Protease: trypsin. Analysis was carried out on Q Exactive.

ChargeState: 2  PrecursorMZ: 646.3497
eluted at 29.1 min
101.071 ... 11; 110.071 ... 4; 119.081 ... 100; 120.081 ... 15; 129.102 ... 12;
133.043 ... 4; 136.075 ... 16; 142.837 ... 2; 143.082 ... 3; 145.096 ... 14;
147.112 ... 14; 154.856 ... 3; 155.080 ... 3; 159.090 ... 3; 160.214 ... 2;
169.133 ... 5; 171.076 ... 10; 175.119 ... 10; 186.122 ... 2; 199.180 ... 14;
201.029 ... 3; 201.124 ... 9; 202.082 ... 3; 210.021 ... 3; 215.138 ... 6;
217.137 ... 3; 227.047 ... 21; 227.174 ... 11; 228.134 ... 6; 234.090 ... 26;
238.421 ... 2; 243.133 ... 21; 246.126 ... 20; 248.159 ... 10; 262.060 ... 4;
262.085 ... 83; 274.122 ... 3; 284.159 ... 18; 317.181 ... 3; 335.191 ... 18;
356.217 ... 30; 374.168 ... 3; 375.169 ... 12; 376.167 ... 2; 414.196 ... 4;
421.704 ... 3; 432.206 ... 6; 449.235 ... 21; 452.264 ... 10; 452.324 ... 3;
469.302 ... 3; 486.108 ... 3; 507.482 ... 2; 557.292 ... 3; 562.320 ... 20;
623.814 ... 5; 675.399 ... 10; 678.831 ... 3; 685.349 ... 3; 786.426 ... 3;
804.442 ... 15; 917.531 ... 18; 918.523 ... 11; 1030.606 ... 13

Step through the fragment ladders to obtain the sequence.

Precursor neutral mass is 1290.685 Da (m/z 646.3497, charge state 2+).

We read the y series from the C-terminus, starting from water plus a proton (19.018):
y1 147.112: +128.094 = K
y2 248.159: +101.047 = T
y3 335.191: +87.032 = S
y4 449.235: +114.044 = N
y5 562.320: +113.085 = L/I
y6 675.399: +113.079 = L/I
y7 804.442: +129.043 = E
y8 917.531: +113.089 = L/I
y9 1030.606: +113.075 = L/I
Final y -> MH+: 261.09 = perhaps C(+57.02) + T, or M(+15.99) + N (order unknown)

b ladder from the N-terminus, baseline proton = 1.007:
b2 262.085: +261.078 = perhaps C(+57.02) + T, or M(+15.99) + N (order unknown)
b3 375.169: +113.084 = L/I

Reading, N- to C-terminus: (261.078 Da)LLELLNSTK (unresolved stretches are given as masses). L is written for L/I.

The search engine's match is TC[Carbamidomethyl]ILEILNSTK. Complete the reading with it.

261.078 Da is TC[Carbamidomethyl], whose residues add up to 261.078.
The peptide's calculated mass is 1290.685 Da.

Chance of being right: 99%
Annotated peaks:
y1	147.112
y2	248.159
y3	335.191
y4	449.235
y5	562.320
y6	675.399
y7	804.442
y8	917.531
y9	1030.606
b2	262.085
b3	375.169
y1-H2O	129.102
y3-H2O	317.181
y4-NH3	432.206
y7-H2O	786.426
a2	234.090
int ILE	356.217
int ILEI	469.302
C(cam) immonium	133.043